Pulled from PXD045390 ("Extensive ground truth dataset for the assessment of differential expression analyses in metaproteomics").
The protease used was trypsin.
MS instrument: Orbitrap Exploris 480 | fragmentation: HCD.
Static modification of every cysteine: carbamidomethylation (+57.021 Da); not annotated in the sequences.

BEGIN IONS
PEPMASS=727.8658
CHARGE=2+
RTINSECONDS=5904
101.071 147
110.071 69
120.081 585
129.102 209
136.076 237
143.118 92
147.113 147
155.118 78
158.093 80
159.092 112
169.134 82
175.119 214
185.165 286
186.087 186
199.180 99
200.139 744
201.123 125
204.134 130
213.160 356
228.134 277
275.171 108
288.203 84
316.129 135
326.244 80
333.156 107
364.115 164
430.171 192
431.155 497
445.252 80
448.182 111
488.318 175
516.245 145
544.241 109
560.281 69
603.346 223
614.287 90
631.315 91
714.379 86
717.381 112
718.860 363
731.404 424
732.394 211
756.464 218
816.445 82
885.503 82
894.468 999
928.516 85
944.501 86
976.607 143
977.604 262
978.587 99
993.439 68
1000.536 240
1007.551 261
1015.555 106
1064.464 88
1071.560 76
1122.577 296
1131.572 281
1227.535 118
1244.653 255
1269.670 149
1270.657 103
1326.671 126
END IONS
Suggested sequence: QGFDIYQDTVLR
Chance of being right: 0.99
Not ruled out: none in contention
Modifications: none
Molecular formula: C65H99N17O21
Theoretical neutral mass: 1453.7201 Da
Precursor error: -2.1 ppm
Intensity explained: 53%
Bonds covered: 10 of 11
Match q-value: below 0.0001
Neutral mass: 1453.717 Da
Order not fixed by the main ion series: T9-V10
Peak identities: a1 = 101.071 | immonium F = 120.081 | immonium Y = 136.076 | a2 = 158.093 | y1 = 175.119 | VL-CO internal = 185.165 | b2 = 186.087 | TV internal = 201.123 | VL internal = 213.160 | y2 = 288.203 | b3-NH3 = 316.129 | b3 = 333.156 | b4-H2O = 430.171 | b4-NH3 = 431.155 | b4 = 448.182 | y4 = 488.318 | b5-NH3 = 544.241 | y5 = 603.346 | y6-NH3 = 714.379 | prec-H2O 2+ = 718.860 | y6 = 731.404 | y7 = 894.468 | y8 = 1007.551 | y9 = 1122.577 | y11 = 1326.671